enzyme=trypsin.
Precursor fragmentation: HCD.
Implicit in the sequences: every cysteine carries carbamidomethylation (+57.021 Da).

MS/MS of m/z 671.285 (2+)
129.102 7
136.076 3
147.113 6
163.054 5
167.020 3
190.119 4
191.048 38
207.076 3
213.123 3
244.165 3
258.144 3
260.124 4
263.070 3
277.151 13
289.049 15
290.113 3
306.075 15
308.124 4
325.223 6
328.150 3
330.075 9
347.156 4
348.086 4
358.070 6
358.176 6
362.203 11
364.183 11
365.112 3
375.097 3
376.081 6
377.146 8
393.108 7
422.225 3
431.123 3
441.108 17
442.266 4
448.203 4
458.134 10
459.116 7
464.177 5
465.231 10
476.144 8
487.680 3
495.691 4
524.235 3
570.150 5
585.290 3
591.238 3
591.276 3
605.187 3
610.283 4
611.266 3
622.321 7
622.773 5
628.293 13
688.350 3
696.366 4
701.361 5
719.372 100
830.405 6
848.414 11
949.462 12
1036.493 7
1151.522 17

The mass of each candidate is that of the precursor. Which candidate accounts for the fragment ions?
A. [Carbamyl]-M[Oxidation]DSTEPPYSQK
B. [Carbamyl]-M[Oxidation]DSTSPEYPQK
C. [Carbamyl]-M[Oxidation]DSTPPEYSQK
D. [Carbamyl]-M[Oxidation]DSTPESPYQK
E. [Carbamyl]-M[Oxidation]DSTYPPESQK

Choose A, [Carbamyl]-M[Oxidation]DSTEPPYSQK. Compare the matched b and y ions: 11 for A, 8 for B, 9 for C, 9 for D and 9 for E.

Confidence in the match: 0.99
Ions assigned:
ion	m/z
y1-H2O	129.102
imm(Y)	136.076
y1	147.113
a1	163.054
b1	191.048
y2-NH3	258.144
b2	306.075
int. TEP	328.150
int. PPY	358.176
y3	362.203
a3	365.112
b3-H2O	375.097
b3	393.108
b4-H2O	476.144
b5-H2O	605.187
y5	622.321
y6-H2O	701.361
y6	719.372
y7-H2O	830.405
y7	848.414
y8	949.462
y9	1036.493
y10	1151.522